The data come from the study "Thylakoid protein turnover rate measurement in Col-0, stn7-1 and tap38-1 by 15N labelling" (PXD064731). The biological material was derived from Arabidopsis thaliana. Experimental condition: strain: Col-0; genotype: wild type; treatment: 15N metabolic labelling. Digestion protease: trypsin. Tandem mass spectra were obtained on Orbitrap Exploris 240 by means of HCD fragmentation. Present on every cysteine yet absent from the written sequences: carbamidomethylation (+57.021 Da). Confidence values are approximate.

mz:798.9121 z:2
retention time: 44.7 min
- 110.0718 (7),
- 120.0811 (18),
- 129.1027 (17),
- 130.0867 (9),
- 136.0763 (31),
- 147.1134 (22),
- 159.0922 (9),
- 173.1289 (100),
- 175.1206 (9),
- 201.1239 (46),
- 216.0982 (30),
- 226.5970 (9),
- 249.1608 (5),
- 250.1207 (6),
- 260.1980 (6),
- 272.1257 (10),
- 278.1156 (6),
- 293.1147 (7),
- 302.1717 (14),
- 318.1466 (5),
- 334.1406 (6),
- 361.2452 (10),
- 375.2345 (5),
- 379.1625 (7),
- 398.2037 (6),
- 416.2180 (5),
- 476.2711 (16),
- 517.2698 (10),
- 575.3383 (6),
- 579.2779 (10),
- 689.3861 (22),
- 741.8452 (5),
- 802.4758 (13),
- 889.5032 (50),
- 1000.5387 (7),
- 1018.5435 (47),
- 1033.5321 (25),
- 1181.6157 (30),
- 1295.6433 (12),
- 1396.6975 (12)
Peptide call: SITNYQ[+0.9840]SINVDTLK (confidence 0.99)
PTMs: deamidation on Q6 | Monoisotopic mass: 1595.8043 Da | Precursor mass error: +3.4 ppm | Share of listed intensity explained: 82% | Cleavages seen: 12 of 13 | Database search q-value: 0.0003 | Stretches of unproven order: S1-I2
What each peak is:
- 110.0718 (7) (?),
- 120.0811 (18) (?),
- 129.1027 (17) (y1-H2O),
- 130.0867 (9) (y1-NH3),
- 136.0763 (31) (Y immonium),
- 147.1134 (22) (y1),
- 159.0922 (9) (?),
- 173.1289 (100) (a2),
- 175.1206 (9) (?),
- 201.1239 (46) (b2),
- 216.0982 (30) (TN internal),
- 226.5970 (9) (?),
- 249.1608 (5) (?),
- 250.1207 (6) (NY-CO internal),
- 260.1980 (6) (y2),
- 272.1257 (10) (?),
- 278.1156 (6) (NY internal),
- 293.1147 (7) (YQ[+0.9840] internal),
- 302.1717 (14) (b3),
- 318.1466 (5) (?),
- 334.1406 (6) (?),
- 361.2452 (10) (y3),
- 375.2345 (5) (?),
- 379.1625 (7) (TNY internal),
- 398.2037 (6) (b4-H2O),
- 416.2180 (5) (b4),
- 476.2711 (16) (y4),
- 517.2698 (10) (?),
- 575.3383 (6) (y5),
- 579.2779 (10) (b5),
- 689.3861 (22) (y6),
- 741.8452 (5) (?),
- 802.4758 (13) (y7),
- 889.5032 (50) (y8),
- 1000.5387 (7) (y9-H2O),
- 1018.5435 (47) (y9),
- 1033.5321 (25) (?),
- 1181.6157 (30) (y10),
- 1295.6433 (12) (y11),
- 1396.6975 (12) (y12)